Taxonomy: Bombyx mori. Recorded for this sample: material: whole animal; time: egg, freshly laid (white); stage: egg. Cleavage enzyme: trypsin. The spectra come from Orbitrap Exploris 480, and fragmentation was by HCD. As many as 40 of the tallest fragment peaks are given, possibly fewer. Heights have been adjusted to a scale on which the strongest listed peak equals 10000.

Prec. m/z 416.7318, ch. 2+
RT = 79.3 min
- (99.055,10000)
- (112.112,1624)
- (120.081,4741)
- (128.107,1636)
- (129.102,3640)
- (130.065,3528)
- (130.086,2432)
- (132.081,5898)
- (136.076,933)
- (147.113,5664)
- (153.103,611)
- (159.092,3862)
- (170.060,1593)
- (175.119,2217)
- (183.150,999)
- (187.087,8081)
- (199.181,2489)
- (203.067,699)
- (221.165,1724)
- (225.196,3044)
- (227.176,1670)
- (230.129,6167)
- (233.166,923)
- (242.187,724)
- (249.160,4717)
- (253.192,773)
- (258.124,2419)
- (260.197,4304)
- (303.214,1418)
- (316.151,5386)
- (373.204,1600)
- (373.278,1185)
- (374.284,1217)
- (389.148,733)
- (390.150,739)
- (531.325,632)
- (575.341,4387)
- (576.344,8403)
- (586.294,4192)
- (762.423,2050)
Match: AWSDILK
Estimated confidence: 90%
Also possible: n/a
Chemical formula: C39H61N9O11
Precursor error: -0.0 ppm
Intensity explained: 34%
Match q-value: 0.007
Precursor neutral mass: 831.449 Da
Stretches of unproven order: A1-W2, S3-D4
Annotation:
230.13: a2
147.11: y1
316.15: int. SDI
575.34: y5
260.20: y2
159.09: W immonium
129.10: y1-H2O
130.09: y1-NH3
258.12: b2
373.28: y3
389.15: int. WSD
242.19: y2-H2O